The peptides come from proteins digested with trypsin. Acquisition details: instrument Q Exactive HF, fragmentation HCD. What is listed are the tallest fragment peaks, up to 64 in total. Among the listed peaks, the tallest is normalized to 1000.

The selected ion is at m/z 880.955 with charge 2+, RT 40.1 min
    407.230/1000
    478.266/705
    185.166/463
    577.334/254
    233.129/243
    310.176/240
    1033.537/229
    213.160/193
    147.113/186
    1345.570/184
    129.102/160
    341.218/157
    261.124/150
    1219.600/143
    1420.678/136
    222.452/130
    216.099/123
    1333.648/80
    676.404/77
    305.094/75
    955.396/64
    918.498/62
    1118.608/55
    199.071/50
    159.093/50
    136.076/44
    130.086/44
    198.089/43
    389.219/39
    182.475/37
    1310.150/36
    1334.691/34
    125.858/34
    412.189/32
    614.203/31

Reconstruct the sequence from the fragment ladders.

With a charge of 2+, the precursor at m/z 880.955 amounts to 1759.895 Da as a neutral molecule.

For the y series, read from the C-terminus and start from water plus a proton (19.018):
y1 147.113: +128.095 = K
y2 310.176: +163.063 = Y
y3 407.230: +97.054 = P
y4 478.266: +71.036 = A
y5 577.334: +99.068 = V
y6 676.404: +99.070 = V
y8 918.498: +242.094 = tentatively N + Q, order unknown
y9 1033.537: +115.039 = D
y10 1219.600: +186.063 = W
y11 1333.648: +114.048 = N
y12 1420.678: +87.030 = S
MH+ exceeds the last y ion by 340.22, corresponding to a stretch of undetermined residues

Here is the b series, read from the N-terminus and starting from a proton (1.007):
b2 213.160: +212.153 = tentatively L/I + V, order unknown
b3 341.218: +128.058 = Q

Sequence with mass gaps: {212.153}QSNWD{242.094}VVAPYK.

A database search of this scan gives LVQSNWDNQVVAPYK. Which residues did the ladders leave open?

212.153 = LV (calculated 212.152)
242.094 = NQ (calculated 242.102)
Calculated mass 1759.889 Da; observed 1759.895 Da.

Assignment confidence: near certain, 99%
Explained peaks:
y1-H2O	129.102
y1-NH3	130.086
immonium Y	136.076
y1	147.113
immonium W	159.093
a2	185.166
internal-QS-H2O	198.089
b2	213.160
internal-QS	216.099
internal-PY-CO	233.129
internal-PY	261.124
y2	310.176
b3	341.218
y3-H2O	389.219
y3	407.230
y4	478.266
y5	577.334
y6	676.404
y8	918.498
y9	1033.537
y10	1219.600
y11	1333.648
y12	1420.678